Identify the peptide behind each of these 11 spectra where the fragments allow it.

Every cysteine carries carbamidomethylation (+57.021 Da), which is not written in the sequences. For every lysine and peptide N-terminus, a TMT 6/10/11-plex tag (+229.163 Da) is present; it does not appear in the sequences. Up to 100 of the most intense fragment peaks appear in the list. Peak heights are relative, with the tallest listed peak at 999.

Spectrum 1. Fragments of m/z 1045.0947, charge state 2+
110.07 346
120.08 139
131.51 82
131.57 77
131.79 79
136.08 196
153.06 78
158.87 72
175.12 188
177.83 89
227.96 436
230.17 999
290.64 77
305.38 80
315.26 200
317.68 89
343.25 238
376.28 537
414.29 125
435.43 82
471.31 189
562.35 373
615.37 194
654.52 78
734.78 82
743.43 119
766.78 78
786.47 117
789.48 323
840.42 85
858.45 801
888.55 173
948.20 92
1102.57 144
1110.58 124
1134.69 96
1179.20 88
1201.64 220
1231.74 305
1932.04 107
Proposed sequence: LQGSQDPFVVNIWK - 99%
Mods: only the fixed ones
Residues whose order the peaks leave open: G3-S4, N11-I12
Assignments: imm. F 120.08 | intact tag 230.17 | a1+ 315.26 | b1+ 343.25 | y1+ 376.28 | b2+ 471.31 | y2+ 562.35 | b4+ 615.37 | b5+ 743.43 | y4+ 789.48 | b6+ 858.45 | y5+ 888.55 | b8+ 1102.57 | y7+ 1134.69 | b9+ 1201.64 | y8+ 1231.74

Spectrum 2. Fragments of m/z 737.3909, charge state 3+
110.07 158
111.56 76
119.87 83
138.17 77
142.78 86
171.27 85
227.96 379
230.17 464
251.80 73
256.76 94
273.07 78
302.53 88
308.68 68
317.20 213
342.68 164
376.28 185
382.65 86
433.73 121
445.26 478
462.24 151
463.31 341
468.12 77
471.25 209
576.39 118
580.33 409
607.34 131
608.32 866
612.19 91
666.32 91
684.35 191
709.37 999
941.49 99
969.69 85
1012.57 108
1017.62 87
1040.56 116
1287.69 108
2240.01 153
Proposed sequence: SHTEISGVSSTGTCISK picked at isotope +1 - 90%
Mods: only the fixed ones
From protein: ORF (ORF, Q8I7Q1)
Location: 560-576
Residues whose order the peaks leave open: H2-E4, I5-G7, S9-C14
Assignments: imm. H 110.07 | intact tag 230.17 | b1+ 317.20 | b4++ 342.68 | y1+ 376.28 | b6-H2O++ 433.73 | b7-H2O++ 462.24 | y2+ 463.31 | b7++ 471.25 | y3+ 576.39 | b4+ 684.35 | b7+ 941.49 | b8+ 1040.56

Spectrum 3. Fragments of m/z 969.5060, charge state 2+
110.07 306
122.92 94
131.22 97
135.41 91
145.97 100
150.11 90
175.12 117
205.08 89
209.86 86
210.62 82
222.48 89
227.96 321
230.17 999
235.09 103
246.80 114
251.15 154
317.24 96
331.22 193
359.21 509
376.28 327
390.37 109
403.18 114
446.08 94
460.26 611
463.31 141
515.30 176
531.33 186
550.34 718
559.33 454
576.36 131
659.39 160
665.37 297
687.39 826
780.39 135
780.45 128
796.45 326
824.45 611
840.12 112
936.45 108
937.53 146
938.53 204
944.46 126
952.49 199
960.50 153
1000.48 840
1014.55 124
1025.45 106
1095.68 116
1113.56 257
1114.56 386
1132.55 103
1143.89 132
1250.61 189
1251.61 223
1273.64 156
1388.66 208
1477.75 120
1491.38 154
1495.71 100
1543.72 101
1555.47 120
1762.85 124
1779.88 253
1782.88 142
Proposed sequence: ETVQHIGYDDSSK picked at isotope +1 - 99%
Mods: only the fixed ones
Residues whose order the peaks leave open: G7-Y8
Assignments: imm. H 110.07 | intact tag 230.17 | int(HI) 251.15 | a1+ 331.22 | b1+ 359.21 | y1+ 376.28 | b2+ 460.26 | y2+ 463.31 | a3+ 531.33 | y3+ 550.34 | b3+ 559.33 | a4+ 659.39 | y4+ 665.37 | b4+ 687.39 | y5+ 780.39 | a5+ 796.45 | b5+ 824.45 | b6+ 937.53 | b6+ 13C 938.53 | y7+ 1000.48 | y8+ 1113.56 | y8+ 13C 1114.56 | y9+ 1250.61 | y9+ 13C 1251.61 | y11+ 1477.75 | b12-H2O+ 1543.72

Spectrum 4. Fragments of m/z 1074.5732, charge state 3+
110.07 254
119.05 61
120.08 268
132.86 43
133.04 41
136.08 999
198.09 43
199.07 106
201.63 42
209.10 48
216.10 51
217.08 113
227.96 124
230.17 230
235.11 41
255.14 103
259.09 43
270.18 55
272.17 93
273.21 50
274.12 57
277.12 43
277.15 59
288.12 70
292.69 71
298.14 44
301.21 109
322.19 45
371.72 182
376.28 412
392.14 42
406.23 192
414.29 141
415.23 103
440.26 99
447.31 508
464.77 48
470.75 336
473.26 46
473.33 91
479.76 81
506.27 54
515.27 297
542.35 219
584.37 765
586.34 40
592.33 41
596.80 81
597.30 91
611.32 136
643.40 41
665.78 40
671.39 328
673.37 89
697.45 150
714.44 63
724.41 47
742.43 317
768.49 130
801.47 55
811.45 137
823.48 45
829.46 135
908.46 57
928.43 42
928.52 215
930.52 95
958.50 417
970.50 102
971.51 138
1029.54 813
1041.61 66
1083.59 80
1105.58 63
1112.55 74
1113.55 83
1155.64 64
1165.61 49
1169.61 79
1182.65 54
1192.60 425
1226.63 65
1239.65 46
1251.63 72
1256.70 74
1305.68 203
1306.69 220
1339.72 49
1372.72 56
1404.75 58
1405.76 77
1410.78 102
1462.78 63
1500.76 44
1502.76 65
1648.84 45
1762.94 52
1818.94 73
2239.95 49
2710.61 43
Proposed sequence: ALQEASEAYLVGLFEDTNLCAIHAK - 99%
Mods: only the fixed ones
Residues whose order the peaks leave open: G12-F14, E15-D16
Assignments: imm. H 110.07 | imm. F 120.08 | imm. C(cam) 133.04 | imm. Y 136.08 | int(TN-H2O) 198.09 | int(SE-H2O) 199.07 | int(HA) 209.10 | int(TN) 216.10 | int(SE) 217.08 | intact tag 230.17 | int(AY) 235.11 | int(LVG) 270.18 | a1+ 273.21 | int(LC) 274.12 | int(FE) 277.12 | int(YL) 277.15 | int(EAS) 288.12 | y3++ 292.69 | b1+ 301.21 | int(AIH) 322.19 | y1+ 376.28 | int(FED) 392.14 | b2+ 414.29 | y2+ 447.31 | y6++ 464.77 | b3+ 542.35 | y3+ 584.37 | a4+ 643.40 | b4+ 671.39 | y4+ 697.45 | a5+ 714.44 | b5-H2O+ 724.41 | b5+ 742.43 | y5+ 768.49 | a6+ 801.47 | b6-H2O+ 811.45 | b6+ 829.46 | y6+ 928.52 | b7+ 958.50 | b8+ 1029.54 | y7+ 1041.61 | y8+ 1155.64 | b9+ 1192.60 | y9+ 1256.70 | b10+ 1305.68 | b10+ 13C 1306.69 | b11+ 1404.75 | b11+ 13C 1405.76 | y11+ 1500.76

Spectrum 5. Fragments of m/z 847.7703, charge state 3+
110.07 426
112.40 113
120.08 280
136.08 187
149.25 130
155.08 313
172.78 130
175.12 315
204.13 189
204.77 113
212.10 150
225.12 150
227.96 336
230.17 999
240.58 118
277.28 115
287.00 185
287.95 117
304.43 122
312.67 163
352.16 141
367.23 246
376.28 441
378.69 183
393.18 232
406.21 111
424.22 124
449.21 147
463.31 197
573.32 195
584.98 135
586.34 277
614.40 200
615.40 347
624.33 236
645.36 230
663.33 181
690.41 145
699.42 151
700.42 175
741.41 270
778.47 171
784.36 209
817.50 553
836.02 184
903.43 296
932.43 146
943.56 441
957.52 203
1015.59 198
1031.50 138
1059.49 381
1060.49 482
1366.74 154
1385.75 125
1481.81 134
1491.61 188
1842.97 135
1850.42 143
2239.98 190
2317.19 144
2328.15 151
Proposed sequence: HEQCFQPPNGTAPGVSTITLR picked at isotope +2 - 65%; or HEQCFQPPN(deam)GTAPGVSTITLR picked at isotope +1 - 25%
Either deamidation, or the instrument picked a heavier isotope.
From protein: CAP, isoform R (CAP, Q966V0)
Location: 231-251
Assignments for the first candidate: imm. H 110.07 | imm. F 120.08 | y1+ 175.12 | intact tag 230.17 | b3++ 312.67 | b1+ 367.23 | b3+ 624.33 | y6+ 690.41 | b4+ 784.36 | y9+ 943.56 | a6+ 1031.50 | b6+ 1059.49 | b6+ 13C 1060.49 | y14-NH3+ 1366.74

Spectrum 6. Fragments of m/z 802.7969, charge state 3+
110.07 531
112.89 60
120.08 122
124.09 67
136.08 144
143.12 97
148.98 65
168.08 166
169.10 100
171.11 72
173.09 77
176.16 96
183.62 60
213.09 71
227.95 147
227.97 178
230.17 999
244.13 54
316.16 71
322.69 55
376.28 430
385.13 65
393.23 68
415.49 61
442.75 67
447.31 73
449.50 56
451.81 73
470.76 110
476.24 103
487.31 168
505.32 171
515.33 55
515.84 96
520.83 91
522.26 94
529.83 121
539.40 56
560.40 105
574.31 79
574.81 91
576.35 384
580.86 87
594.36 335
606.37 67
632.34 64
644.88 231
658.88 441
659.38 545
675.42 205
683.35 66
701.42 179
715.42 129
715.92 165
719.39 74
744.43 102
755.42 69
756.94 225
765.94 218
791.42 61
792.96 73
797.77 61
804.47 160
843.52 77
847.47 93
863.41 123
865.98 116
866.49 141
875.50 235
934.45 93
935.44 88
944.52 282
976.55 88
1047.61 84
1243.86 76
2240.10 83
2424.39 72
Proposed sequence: LKETQEELTAEVAEK picked at isotope +1 - 99%
Mods: only the fixed ones
From protein: Putative RNA-binding protein Alsin2 (Alsin2, Q9VVI1)
Location: 113-127
Residues whose order the peaks leave open: L1-Q5
Assignments: intact tag 230.17 | y1+ 376.28 | y2-H2O+ 487.31 | y2+ 505.32 | b5-H2O++ 520.83 | b5++ 529.83 | y3+ 576.35 | b6++ 594.36 | b7++ 658.88 | b7++ 13C 659.38 | y4+ 675.42 | b8++ 715.42 | b8++ 13C 715.92 | b9-H2O++ 756.94 | b9++ 765.94 | y5+ 804.47 | b11++ 865.98 | b11++ 13C 866.49 | y6+ 875.50 | y7+ 976.55

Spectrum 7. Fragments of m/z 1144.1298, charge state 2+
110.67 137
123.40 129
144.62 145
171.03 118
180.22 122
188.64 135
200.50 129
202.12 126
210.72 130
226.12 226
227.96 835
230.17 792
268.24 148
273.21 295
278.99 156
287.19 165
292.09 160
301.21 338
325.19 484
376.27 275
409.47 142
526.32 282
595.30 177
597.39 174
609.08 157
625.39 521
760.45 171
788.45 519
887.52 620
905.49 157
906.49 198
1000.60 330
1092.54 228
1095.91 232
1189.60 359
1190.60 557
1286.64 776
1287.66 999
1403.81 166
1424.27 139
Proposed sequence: APQVYVLPPPEEEMTK picked at isotope +1 - 99%
Mods: only the fixed ones
Residues whose order the peaks leave open: P2-Q3, P10-T15
Assignments: intact tag 230.17 | a1+ 273.21 | b1+ 301.21 | int(PQV) 325.19 | y1+ 376.27 | b3+ 526.32 | y8++ 595.30 | a4+ 597.39 | b4+ 625.39 | a5+ 760.45 | b5+ 788.45 | b6+ 887.52 | b7+ 1000.60 | y7+ 1092.54 | y8+ 1189.60 | y8+ 13C 1190.60 | y9+ 1286.64

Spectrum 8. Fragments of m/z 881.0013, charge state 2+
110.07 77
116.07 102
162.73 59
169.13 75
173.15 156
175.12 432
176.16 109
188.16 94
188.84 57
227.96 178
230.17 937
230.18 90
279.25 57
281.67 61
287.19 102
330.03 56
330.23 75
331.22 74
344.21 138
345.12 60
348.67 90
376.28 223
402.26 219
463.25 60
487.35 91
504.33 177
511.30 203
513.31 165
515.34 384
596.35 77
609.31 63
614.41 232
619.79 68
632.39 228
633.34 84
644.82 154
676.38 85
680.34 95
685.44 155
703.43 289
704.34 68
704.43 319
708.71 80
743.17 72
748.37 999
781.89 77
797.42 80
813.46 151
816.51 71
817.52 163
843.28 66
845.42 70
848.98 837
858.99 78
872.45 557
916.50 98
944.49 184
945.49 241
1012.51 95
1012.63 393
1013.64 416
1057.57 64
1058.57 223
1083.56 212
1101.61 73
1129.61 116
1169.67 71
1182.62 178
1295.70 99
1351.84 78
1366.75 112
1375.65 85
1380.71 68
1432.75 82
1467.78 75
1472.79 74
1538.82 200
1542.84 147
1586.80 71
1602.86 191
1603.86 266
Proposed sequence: GGTSTDPVIAQQK picked at isotope +1 - 99%
Mods: only the fixed ones
From protein: ADP-ribosylation factor GTPase activating protein 3, isoform H (ArfGAP3, A8JNX0)
Location: 440-452
Residues whose order the peaks leave open: T3-T5
Assignments: intact tag 230.17 | b1+ 287.19 | b2+ 344.21 | y1+ 376.28 | y2+ 504.33 | y3+ 632.39 | b5+ 633.34 | y4+ 703.43 | y4+ 13C 704.43 | b6+ 748.37 | y5+ 816.51 | y5+ 13C 817.52 | b7+ 845.42 | a8+ 916.50 | b8+ 944.49 | b8+ 13C 945.49 | y7+ 1012.63 | y7+ 13C 1013.64 | b9+ 1057.57 | b9+ 13C 1058.57

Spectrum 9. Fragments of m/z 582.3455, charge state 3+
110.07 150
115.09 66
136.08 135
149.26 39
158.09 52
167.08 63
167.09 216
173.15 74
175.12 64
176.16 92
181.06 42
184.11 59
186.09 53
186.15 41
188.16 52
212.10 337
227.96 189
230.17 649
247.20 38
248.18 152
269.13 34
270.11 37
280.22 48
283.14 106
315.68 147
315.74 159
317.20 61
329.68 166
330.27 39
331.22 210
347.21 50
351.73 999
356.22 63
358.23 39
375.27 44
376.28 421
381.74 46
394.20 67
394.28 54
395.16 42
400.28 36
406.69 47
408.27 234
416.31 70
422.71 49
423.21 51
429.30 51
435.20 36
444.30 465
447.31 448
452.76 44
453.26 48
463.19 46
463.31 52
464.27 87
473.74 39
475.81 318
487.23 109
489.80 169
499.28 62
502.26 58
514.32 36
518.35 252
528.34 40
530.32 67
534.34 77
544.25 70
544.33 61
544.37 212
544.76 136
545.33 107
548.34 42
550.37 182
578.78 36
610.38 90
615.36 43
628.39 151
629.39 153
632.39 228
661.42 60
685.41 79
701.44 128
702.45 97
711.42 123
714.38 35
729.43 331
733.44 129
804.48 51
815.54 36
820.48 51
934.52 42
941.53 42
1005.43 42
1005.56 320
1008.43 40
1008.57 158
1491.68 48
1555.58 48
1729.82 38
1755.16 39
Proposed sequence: TLPSTPNATNAAK picked at isotope +1 - 90%
Mods: only the fixed ones
From protein: Flap endonuclease 1 (Fen1, Q7K7A9)
Location: 346-358
Residues whose order the peaks leave open: P3-S4, P6-N7
Assignments: intact tag 230.17 | int(PNA) 283.14 | b1+ 331.22 | y1+ 376.28 | a2+ 416.31 | y2-H2O+ 429.30 | b2+ 444.30 | y2+ 447.31 | y8-H2O++ 499.28 | y3+ 518.35 | b4-H2O+ 610.38 | y4-NH3+ 615.36 | b4+ 628.39 | b4+ 13C 629.39 | y4+ 632.39 | a5+ 701.44 | b5-H2O+ 711.42 | b5+ 729.43 | y5+ 733.44 | y6+ 804.48

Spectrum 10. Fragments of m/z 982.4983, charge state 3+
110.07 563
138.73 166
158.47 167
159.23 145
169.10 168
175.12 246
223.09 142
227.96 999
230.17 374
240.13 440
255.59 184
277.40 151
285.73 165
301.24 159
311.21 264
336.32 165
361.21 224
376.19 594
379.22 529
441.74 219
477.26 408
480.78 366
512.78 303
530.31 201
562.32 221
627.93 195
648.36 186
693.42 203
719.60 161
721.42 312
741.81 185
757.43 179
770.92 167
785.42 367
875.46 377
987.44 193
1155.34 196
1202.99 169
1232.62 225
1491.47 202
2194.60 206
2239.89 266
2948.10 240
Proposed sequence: VAM(ox)THPAAVTTCNLDLEGLITDSNR picked at isotope +1 - 90%
Mods: oxidation on M3
Residues whose order the peaks leave open: V1-T4, T10-L14, D15-E17, G18-D22, S23-N24
Assignments: imm. H 110.07 | y1+ 175.12 | intact tag 230.17 | int(PAA) 240.13 | a1+ 301.24 | y3+ 376.19 | b6++ 441.74 | b7++ 477.26 | b8++ 512.78 | b9++ 562.32 | b4+ 648.36 | b5-CH4SO+ 721.42 | a5+ 757.43 | b5+ 785.42 | y8+ 875.46 | y11+ 1232.62

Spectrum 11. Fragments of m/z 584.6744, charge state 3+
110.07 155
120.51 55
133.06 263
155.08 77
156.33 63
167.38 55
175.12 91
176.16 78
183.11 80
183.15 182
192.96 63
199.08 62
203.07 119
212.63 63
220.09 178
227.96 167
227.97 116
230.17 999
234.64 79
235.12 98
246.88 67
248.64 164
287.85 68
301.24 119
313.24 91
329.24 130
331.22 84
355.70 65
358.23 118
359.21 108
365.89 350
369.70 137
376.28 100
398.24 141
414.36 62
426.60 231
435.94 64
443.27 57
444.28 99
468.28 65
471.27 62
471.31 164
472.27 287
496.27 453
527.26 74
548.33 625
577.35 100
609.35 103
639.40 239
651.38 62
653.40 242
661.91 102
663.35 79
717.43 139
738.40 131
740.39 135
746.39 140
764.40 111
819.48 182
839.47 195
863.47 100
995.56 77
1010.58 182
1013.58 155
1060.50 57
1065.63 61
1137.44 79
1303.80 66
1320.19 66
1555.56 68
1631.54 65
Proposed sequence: EHLEKPIQVSN - 99%
Mods: only the fixed ones
Residues whose order the peaks leave open: P6-I7
Assignments: imm. H 110.07 | y1+ 133.06 | y2-NH3+ 203.07 | y2+ 220.09 | intact tag 230.17 | b2++ 248.64 | a1+ 331.22 | b1+ 359.21 | b4++ 369.70 | a2+ 468.28 | b2+ 496.27 | b5++ 548.33 | b3+ 609.35 | b7++ 653.40 | b8++ 717.43 | b4+ 738.40

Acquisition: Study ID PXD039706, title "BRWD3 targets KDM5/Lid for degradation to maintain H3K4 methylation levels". Organism of origin: Drosophila melanogaster. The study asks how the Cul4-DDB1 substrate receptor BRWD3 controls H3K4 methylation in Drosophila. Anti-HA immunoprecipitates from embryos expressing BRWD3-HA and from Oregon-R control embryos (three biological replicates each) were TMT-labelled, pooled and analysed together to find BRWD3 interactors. Enzymatic digestion was performed using trypsin. Instrument = Orbitrap Fusion; fragmentation = HCD.